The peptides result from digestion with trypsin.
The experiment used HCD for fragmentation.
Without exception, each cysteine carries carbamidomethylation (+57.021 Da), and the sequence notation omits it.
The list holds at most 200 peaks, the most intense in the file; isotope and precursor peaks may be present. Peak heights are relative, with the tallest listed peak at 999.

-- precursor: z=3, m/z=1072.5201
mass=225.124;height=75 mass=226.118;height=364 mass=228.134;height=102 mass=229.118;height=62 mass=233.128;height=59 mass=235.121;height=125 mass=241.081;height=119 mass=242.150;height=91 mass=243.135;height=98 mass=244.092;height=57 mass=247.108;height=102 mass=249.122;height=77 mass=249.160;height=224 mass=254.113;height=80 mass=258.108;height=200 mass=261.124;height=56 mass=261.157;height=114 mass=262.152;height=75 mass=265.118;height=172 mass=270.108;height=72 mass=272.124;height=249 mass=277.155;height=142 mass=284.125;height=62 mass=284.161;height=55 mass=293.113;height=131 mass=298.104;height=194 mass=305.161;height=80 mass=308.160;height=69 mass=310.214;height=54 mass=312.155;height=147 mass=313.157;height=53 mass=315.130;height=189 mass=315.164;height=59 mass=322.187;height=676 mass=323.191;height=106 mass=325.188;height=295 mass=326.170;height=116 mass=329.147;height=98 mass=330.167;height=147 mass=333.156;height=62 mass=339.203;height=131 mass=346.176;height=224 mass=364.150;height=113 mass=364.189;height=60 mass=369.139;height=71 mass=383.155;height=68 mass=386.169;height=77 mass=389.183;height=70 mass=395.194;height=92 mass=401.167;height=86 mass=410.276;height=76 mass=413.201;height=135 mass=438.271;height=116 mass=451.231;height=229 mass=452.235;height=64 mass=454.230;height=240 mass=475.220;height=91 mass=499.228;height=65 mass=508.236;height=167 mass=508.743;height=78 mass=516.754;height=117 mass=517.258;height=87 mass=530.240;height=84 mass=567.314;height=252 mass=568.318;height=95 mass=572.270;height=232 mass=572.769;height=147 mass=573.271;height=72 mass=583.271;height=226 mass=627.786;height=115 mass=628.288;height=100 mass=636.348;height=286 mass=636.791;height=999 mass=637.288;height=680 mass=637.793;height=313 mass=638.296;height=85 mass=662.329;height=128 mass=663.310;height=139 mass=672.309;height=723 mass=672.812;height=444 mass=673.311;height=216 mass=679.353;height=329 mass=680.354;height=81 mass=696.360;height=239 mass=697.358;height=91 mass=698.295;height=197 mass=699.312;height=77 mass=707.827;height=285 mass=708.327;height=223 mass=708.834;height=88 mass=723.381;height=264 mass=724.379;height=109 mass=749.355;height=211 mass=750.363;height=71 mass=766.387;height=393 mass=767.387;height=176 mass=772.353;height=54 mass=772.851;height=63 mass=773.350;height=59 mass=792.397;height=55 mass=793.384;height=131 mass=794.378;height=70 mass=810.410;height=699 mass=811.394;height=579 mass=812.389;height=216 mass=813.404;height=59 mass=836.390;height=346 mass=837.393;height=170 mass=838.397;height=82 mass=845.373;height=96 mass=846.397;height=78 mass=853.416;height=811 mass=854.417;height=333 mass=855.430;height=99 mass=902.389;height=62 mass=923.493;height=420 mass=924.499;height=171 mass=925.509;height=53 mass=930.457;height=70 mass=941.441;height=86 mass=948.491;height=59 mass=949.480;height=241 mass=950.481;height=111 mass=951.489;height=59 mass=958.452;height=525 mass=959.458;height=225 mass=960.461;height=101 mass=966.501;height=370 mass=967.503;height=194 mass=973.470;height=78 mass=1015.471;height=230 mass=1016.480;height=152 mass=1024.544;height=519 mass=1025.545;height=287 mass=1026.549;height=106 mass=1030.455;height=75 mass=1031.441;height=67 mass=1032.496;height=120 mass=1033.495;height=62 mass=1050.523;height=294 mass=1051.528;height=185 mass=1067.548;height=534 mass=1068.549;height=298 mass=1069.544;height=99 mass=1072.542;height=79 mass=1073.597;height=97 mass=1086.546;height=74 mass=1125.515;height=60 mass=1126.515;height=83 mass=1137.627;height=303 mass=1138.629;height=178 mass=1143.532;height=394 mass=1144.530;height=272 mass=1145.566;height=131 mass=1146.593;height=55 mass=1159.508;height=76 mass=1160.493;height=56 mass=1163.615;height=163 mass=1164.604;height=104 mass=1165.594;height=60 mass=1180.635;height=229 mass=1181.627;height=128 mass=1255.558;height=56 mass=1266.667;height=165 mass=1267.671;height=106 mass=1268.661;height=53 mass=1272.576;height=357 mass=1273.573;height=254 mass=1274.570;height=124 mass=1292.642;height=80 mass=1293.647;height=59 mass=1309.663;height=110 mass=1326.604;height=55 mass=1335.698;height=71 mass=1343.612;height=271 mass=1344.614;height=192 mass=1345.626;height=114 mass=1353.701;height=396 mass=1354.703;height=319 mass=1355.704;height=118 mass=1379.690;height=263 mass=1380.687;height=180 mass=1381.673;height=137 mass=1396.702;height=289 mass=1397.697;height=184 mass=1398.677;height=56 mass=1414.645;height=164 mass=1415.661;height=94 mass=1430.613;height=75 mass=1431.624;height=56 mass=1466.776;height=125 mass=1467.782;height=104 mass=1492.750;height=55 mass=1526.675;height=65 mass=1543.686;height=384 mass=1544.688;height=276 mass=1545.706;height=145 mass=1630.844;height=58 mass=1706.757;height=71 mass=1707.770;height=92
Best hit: IPNLEEDFGQEAAEYLSELTLSSGK[Carbamyl]EFR
Match confidence: 65%
Other contenders: PINLEEDFGQEAAEYLSELTLSSGK[Carbamyl]EFR (25%)
Neutral mass: 3214.538 Da
Marked peaks for the leading candidate: y(2) (322.187); y(3) (451.231); y(3)(2+) (226.118); y(5) (679.353); y(6) (766.387); y(7) (853.416); y(8) (966.501); y(9) (1067.548); y(10) (1180.635); y(11) (1309.663); y(12) (1396.702); b(3) (325.188); b(4) (438.271); b(5) (567.314); b(6) (696.360); b(8) (958.452); b(9) (1015.471); b(10) (1143.532); b(11) (1272.576); b(12) (1343.612); b(13) (1414.645); b(14) (1543.686); b(15) (1706.757); y(2)-NH3 (305.161); y(5)-NH3 (662.329); y(6)-NH3 (749.355); y(7)-NH3 (836.390); y(8)-H2O (948.491); y(8)-NH3 (949.480); y(9)-NH3 (1050.523); y(10)-NH3 (1163.615); y(11)-NH3 (1292.642); y(12)-NH3 (1379.690); b(3)-NH3 (308.160); b(10)-H2O (1125.515); b(10)-NH3 (1126.515); b(11)-NH3 (1255.558); b(14)-NH3 (1526.675); a(4) (410.276); a(8) (930.457); int(LE-H2O) (225.124); int(NL) (228.134); int(LE) (243.135); int(YL-CO) (249.160); int(EAA-H2O) (254.113); int(QE) (258.108); int(EY-CO) (265.118); int(EAA) (272.124); int(YL) (277.155); int(EY) (293.113); int(LSE-H2O) (312.155); int(GQE) (315.130); int(QEA) (329.147); int(LSE) (330.167); int(FGQ) (333.156); int(YLS-H2O) (346.176); int(AEY) (364.150); int(YLS) (364.189); int(GQEA) (386.169); int(EAAE) (401.167); int(PNLE) (454.230); int(PNLEE) (583.271); int(PNLEED) (698.295); int(LSE-H2O) M+1 (313.157); y(2) M+1 (323.191); y(3) M+1 (452.235); b(5) M+1 (568.318); y(5) M+1 (680.354); b(6) M+1 (697.358); y(6)-NH3 M+1 (750.363); y(6) M+1 (767.387); y(7)-NH3 M+1 (837.393); y(7)-NH3 M+2 (838.397); y(7) M+1 (854.417); y(8)-NH3 M+1 (950.481); y(8)-NH3 M+2 (951.489); b(8) M+1 (959.458); b(8) M+2 (960.461); y(8) M+1 (967.503); b(9) M+1 (1016.480); y(9)-NH3 M+1 (1051.528); y(9) M+1 (1068.549); y(9) M+2 (1069.544); b(10) M+1 (1144.530); b(11) M+1 (1273.573); b(11) M+2 (1274.570); y(11)-NH3 M+1 (1293.647); b(12) M+1 (1344.614); b(12) M+2 (1345.626); y(12)-NH3 M+1 (1380.687); y(12) M+1 (1397.697); b(14) M+1 (1544.688); b(15) M+1 (1707.770)